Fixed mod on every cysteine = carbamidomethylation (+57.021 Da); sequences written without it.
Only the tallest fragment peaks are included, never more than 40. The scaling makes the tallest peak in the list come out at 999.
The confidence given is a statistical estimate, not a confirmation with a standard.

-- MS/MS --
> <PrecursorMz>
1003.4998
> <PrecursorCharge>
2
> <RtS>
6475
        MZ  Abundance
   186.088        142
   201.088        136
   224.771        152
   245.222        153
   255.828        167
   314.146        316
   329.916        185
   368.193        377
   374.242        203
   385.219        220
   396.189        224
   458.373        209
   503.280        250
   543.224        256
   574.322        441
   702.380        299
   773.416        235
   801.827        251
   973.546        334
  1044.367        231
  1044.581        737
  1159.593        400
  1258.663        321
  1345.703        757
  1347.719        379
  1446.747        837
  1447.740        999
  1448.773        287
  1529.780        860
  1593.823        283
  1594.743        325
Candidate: GAANVM[Oxidation]TSVDASLAQAENLK
Match confidence: 0.99
PTMs: oxidation on M6; Elemental formula: C82H140N24O32S; Precursor error: +3.2 ppm; Cleavages seen: 12 of 19; Protein match: Uncharacterized protein (B9G79_14770, A0A1Z3NBB9); Taxon: Bdellovibrio bacteriovorus; Order taken from the database: G1-N4, V5-M6, S12-L13, N18-K20
Explained peaks:
mz,ion
1447.740,y14 M+1
1529.780,y15-CH4SO
1446.747,y14
1345.703,y13
1044.581,y10
574.322,y5
1159.593,y11
973.546,y9
1258.663,y12
314.146,b4
702.380,y6
543.224,b6-NH3
503.280,y4
773.416,y7
396.189,b5-NH3
374.242,y3
186.088,int AN
201.088,int AE

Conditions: Experimental condition: organism: Bdellovibrio bacteriovorus; material: cells; extract: whole cell extract; method: Q Exactive, HCD, 120 min gradient. Proteins were subjected to digestion with trypsin. The data were collected using HCD fragmentation.